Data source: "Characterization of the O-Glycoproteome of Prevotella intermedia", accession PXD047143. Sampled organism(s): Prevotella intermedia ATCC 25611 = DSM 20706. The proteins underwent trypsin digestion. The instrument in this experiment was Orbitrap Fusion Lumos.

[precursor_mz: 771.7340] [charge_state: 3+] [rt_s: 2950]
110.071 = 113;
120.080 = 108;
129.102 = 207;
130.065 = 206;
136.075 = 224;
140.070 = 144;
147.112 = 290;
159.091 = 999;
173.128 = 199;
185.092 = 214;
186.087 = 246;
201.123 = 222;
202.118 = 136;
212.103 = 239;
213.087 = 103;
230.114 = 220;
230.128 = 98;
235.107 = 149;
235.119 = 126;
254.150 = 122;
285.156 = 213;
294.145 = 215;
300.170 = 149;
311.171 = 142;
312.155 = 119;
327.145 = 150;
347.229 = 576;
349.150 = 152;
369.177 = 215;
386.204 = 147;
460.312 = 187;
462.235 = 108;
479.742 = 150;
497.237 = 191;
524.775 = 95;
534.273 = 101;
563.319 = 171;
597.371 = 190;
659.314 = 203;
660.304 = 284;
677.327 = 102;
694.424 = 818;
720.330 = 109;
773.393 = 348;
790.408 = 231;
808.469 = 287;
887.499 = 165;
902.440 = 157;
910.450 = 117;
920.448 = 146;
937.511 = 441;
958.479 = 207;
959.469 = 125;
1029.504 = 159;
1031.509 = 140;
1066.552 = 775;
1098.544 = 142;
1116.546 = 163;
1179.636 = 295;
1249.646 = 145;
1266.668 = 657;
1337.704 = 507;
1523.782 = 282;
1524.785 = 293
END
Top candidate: QTVGQYLWASLEENPHISIK 0.99
Monoisotopic mass: 2312.1801 Da; Matched intensity: 79%; Bond coverage: 15 of 19; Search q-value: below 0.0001; Species: Prevotella intermedia; Neutral mass: 2312.180 Da; Residues the ladder does not order: Q1-T2, V3-G4, Q5-Y6, S18-I19
Fragment matches:
110.07 → immonium H
129.10 → y1-H2O
136.08 → immonium Y
147.11 → y1
159.09 → immonium W
173.13 → internal-TV-CO
186.09 → internal-GQ
201.12 → internal-TV
202.12 → a2
212.10 → b2-H2O
213.09 → b2-NH3
230.11 → b2
235.12 → internal-PH
285.16 → internal-VGQ
300.17 → internal-LW
311.17 → b3-H2O
312.16 → b3-NH3
347.23 → y3
349.15 → internal-GQY
369.18 → b4-NH3
386.20 → b4
460.31 → y4
462.24 → internal-GQYL
497.24 → b5-NH3
524.78 → y9-H2O++
534.27 → internal-YLWA
597.37 → y5
659.31 → b6-H2O
660.30 → b6-NH3
677.33 → b6
694.42 → y6
790.41 → b7
808.47 → y7
937.51 → y8
958.48 → b8-H2O
959.47 → b8-NH3
1066.55 → y9
1116.55 → b10-H2O
1179.64 → y10
1249.65 → y11-NH3
1266.67 → y11
1337.70 → y12
1523.78 → y13
1524.79 → y13 isotope